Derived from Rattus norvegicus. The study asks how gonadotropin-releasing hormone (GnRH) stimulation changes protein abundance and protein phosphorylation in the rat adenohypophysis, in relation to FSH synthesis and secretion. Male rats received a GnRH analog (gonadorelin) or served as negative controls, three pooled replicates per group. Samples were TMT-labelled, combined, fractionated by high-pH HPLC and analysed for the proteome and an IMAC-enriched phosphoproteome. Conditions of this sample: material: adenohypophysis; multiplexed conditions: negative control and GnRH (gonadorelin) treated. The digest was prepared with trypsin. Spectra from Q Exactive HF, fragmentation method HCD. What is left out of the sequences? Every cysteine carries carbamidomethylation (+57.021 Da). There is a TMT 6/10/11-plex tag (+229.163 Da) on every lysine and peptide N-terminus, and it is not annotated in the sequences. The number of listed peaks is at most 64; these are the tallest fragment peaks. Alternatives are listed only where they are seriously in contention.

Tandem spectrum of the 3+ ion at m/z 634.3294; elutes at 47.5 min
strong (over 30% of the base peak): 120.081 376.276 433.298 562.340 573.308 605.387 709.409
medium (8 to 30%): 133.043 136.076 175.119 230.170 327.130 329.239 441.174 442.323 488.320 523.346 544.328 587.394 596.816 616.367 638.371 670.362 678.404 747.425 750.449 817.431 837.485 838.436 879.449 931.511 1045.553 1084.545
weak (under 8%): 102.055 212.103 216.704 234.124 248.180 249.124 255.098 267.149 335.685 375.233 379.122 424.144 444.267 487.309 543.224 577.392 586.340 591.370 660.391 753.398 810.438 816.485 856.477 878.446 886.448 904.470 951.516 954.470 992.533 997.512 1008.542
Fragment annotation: 175.119 y1, 375.233 y3, 488.320 y4, 587.394 y5, 750.449 y6, 837.485 y7, 997.512 y8, 1084.545 y9, 329.239 b1, 444.267 b2, 573.308 b3, 670.362 b4, 817.431 b5, 904.470 b6, 886.448 b6-H2O, 102.055 E immonium, 120.081 F immonium, 133.043 C(cam) immonium, 136.076 Y immonium, 230.170 cleaved tag
Sequences that fit:
1. VDEPFSCSYVLSIR | confident, 99%
Precursor mass error: +3.2 ppm
Explained intensity: 34%
Cleavages seen: 12 of 13
Source protein: Protein OS-9 (Os9, Q5RKH6)
Protein positions: 210-223
Precursor neutral mass: 1899.966 Da
Probable second peptide in the scan: VLYPNDNFFEGK [z=3] - 376.276 y1, 433.298 y2, 442.323 b2, 562.340 y3, 605.387 b3, 709.409 y4, 816.485 b5, 856.477 y5, 931.511 b6, 1045.553 b7